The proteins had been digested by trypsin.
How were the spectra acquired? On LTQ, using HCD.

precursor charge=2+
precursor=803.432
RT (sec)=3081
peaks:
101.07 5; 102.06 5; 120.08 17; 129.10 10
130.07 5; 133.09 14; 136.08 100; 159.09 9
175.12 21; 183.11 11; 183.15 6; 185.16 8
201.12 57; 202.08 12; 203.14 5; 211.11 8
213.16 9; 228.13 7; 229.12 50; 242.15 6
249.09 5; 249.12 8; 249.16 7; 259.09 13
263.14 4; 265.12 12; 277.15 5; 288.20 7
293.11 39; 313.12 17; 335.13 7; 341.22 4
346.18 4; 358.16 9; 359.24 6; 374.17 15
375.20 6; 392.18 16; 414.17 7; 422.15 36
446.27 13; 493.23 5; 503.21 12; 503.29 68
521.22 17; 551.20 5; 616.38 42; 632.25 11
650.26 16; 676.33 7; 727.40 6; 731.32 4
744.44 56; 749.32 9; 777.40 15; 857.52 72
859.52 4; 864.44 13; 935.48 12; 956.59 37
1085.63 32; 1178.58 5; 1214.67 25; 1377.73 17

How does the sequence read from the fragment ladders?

The precursor at m/z 803.432 with charge 2+ has a neutral mass of 1604.849 Da.

The y-ion series, read from the C-terminus, with a start of 19.018 (water plus a proton):
y1 175.12: +156.10 = R
y2 288.20: +113.08 = L/I
y3 359.24: +71.04 = A
y4 446.27: +87.03 = S
y5 503.29: +57.02 = G
y6 616.38: +113.09 = L/I
y7 744.44: +128.06 = Q
y8 857.52: +113.08 = L/I
y9 956.59: +99.07 = V
y10 1085.63: +129.04 = E
y11 1214.67: +129.04 = E
y12 1377.73: +163.06 = Y
Beyond the last y ion, up to the whole peptide (MH+): 228.13 = a gap consistent with D + L/I, or E + V

Reading from the N-terminal end, the b series starts at a proton (1.007):
b2 229.12: +228.11 = a gap consistent with D + L/I, or E + V, or M + P
b3 392.18: +163.06 = Y
b4 521.22: +129.04 = E
b5 650.26: +129.04 = E

That gives [228.11 Da]YEEVLQLGSALR; these steps do not settle the rest. Each L may be isoleucine.

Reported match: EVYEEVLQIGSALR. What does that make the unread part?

The gap of 228.11 is EV, calculated 228.111.
Its calculated mass is 1604.841 Da, and the precursor gives 1604.849.

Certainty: 0.99
Fragment assignments: 175.12 = y1, 288.20 = y2, 359.24 = y3, 446.27 = y4, 503.29 = y5, 616.38 = y6, 744.44 = y7, 857.52 = y8, 956.59 = y9, 1085.63 = y10, 1214.67 = y11, 1377.73 = y12, 229.12 = b2, 392.18 = b3, 521.22 = b4, 650.26 = b5, 727.40 = y7-NH3, 211.11 = b2-H2O, 374.17 = b3-H2O, 503.21 = b4-H2O, 632.25 = b5-H2O, 731.32 = b6-H2O, 102.06 = a1, 201.12 = a2, 493.23 = a4, 185.16 = int(VL-CO), 213.16 = int(VL), 242.15 = int(LQ), 259.09 = int(EE), 263.14 = int(VY), 265.12 = int(YE-CO), 293.11 = int(YE), 341.22 = int(VLQ), 358.16 = int(EEV), 422.15 = int(YEE), 101.07 = immonium Q, 136.08 = immonium Y